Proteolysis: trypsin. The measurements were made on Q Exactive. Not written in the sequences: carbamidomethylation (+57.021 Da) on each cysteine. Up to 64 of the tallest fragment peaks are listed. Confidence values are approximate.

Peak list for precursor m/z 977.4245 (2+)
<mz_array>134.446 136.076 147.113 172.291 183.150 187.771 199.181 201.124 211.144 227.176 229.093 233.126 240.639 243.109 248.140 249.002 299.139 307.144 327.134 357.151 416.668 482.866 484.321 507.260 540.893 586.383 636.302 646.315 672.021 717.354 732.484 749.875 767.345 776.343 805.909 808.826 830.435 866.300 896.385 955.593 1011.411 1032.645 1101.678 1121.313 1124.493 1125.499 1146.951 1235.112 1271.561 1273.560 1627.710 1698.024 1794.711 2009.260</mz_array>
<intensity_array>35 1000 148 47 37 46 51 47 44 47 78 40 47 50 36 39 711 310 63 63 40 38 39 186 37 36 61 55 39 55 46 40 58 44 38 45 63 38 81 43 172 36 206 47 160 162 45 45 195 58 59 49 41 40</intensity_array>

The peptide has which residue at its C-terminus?
K (lysine).

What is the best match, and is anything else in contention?
YYGGNQFIDEMESLCK
Confidence in the match: very strong
Alternative assignments: nothing close

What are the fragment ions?
- 136.076: imm(Y)
- 147.113: y1
- 201.124: internal SL
- 229.093: internal GGN
- 243.109: internal NQ
- 299.139: a2
- 307.144: y2
- 327.134: b2
- 357.151: internal GGNQ
- 507.260: y4
- 636.302: y5
- 767.345: y6
- 896.385: y7
- 1011.411: y8
- 1124.493: y9
- 1125.499: y9 13C
- 1271.561: y10
- 1627.710: y14

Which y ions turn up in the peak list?
y1, y2, y4, y5, y6, y7, y8, y9, y10 and y14.

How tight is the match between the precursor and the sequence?
+3.1 ppm, based on a calculated m/z of 977.4215.

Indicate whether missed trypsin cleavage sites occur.
None.